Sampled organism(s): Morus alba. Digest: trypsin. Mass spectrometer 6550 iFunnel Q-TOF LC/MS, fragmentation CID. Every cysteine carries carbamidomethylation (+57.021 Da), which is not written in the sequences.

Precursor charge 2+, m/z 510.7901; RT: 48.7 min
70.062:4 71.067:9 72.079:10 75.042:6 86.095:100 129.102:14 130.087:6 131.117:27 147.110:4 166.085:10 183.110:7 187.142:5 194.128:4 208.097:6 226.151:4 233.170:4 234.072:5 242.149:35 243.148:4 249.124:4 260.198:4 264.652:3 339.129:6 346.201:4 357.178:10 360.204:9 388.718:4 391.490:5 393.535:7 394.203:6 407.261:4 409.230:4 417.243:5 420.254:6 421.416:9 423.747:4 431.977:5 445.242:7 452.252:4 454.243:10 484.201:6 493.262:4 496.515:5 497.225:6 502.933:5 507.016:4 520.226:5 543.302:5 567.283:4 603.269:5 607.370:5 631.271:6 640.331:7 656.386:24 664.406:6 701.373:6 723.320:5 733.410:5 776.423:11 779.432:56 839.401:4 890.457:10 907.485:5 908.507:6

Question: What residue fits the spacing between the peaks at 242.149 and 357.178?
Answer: Spacing 115.029 -> aspartate (D), residue mass 115.027.

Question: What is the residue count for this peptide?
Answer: It has 9 residues.

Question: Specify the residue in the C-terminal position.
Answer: It is lysine (K).

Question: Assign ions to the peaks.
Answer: [(147.110, "y(1)"), (260.198, "y(2)"), (407.261, "y(3)"), (607.370, "y(5)"), (664.406, "y(6)"), (779.432, "y(7)"), (907.485, "y(8)"), (454.243, "y(8)^2"), (242.149, "b(2)"), (357.178, "b(3)"), (129.102, "y(1)-18"), (130.087, "y(1)-17"), (890.457, "y(8)-17"), (445.242, "y(8)-18^2"), (72.079, "V immonium"), (86.095, "L/I immonium")]

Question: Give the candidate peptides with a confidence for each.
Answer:
1) LQDGTVFLK (confident)

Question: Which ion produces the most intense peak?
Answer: The annotation at m/z 86.095 is L/I immonium, which stands for the immonium ion of leucine or isoleucine.

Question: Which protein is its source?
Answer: peptidylprolyl isomerase (L484_015821, W9RDP0, Morus notabilis), residues 301 to 309.

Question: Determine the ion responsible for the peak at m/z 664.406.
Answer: Peak at m/z 664.406, assigned y(6): the last 6 residues (GTVFLK), charge 1+.